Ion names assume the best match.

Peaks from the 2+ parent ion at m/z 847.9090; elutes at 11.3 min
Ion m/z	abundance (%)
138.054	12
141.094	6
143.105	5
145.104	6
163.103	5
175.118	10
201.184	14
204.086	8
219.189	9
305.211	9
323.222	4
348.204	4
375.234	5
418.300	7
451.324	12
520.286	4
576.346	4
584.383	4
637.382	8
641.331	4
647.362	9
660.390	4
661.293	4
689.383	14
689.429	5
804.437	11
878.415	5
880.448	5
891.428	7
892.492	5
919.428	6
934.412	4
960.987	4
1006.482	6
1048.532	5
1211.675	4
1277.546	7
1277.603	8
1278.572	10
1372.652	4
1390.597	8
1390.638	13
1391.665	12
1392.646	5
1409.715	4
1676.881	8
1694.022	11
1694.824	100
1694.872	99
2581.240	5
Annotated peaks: y1 +R 175.118, y3 +SI 375.234, y6 +NTV 689.383, y7 +D 804.437, y8 +D 919.428, y9 +E 1048.532, y11 +ND 1277.546, b1 +[+304.2054]-I 418.300, b3 +ND 647.362, b5 +ED 891.428, b6 +D 1006.482, b10-NH3 1390.638, precursor 1694.824, cleaved tag 305.211
Call: [+304.2054]-INDEDDNTVSIR
Match probability: 99%
Alternative assignments: -
Modified residues: an iTRAQ 8-plex tag on the N-terminus
Mass error: -23.1 ppm
Cleavages seen: 7 of 11
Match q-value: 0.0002
Stretches of unproven order: N2-D3, N7-V9, S10-I11

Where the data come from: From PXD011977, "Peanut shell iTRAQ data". Derived from Arachis hypogaea. Peptides were produced with trypsin as the protease. MS used: TripleTOF 5600.